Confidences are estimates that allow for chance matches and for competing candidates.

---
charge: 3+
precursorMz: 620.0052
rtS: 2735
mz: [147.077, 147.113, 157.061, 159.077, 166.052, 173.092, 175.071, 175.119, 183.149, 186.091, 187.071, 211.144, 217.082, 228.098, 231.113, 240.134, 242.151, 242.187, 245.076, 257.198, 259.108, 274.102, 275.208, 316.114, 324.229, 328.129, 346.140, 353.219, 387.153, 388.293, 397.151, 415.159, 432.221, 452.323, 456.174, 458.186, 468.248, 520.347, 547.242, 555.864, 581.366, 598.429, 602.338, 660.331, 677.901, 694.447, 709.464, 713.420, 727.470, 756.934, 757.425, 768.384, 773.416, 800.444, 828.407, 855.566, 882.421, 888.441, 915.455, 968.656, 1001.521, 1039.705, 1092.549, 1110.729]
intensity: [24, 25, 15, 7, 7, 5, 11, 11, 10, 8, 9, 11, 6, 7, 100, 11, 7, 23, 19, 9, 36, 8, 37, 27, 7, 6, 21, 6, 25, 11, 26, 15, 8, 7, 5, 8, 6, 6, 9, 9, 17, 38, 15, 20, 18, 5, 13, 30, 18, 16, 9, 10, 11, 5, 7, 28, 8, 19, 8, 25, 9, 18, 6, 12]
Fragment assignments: 147.113 = y1 | 275.208 = y2 | 388.293 = y3 | 598.429 = y5 | 727.470 = y6 | 855.566 = y7 | 968.656 = y8 | 520.347 = y9²⁺ | 1110.729 = y10 | 555.864 = y10²⁺ | 677.901 = y12²⁺ | 713.420 = y13²⁺ | 756.934 = y14²⁺ | 800.444 = y15²⁺ | 259.108 = b2 | 346.140 = b3 | 257.198 = y2-H2O | 709.464 = y6-H2O | 328.129 = b3-H2O | 415.159 = b4-H2O | 231.113 = a2 | 147.077 = int SS-CO | 157.061 = int SS-H2O | 159.077 = int SA | 175.071 = int SS | 183.149 = int PI-CO | 187.071 = int AD | 211.144 = int PI | 217.082 = int DE-CO | 242.187 = int LK | 245.076 = int DE | 274.102 = int SAD | 316.114 = int ADE | 324.229 = int PII | 387.153 = int ADEA | 452.323 = int PIIK
Likeliest peptide: [-17.0265]-QFSSADEAALKEPIIKK, probability 0.99
Formula: C84H136N20O27 | Monoisotopic mass: 1856.9884 Da | Source protein: Methylcrotonoyl-CoA carboxylase beta chain, mitochondrial (MCCC2, Q9HCC0) | Observed mass: 1856.994 Da | Order taken from the database: Q1-F2, D6-E7, P13-I14

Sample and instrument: Derived from Homo sapiens. Experimental condition: strain: A549; material: cells; extract: streptavidin pull-down of biotinylated proteins. Digestion: trypsin. Fragment spectra were generated by HCD and measured on Q Exactive HF.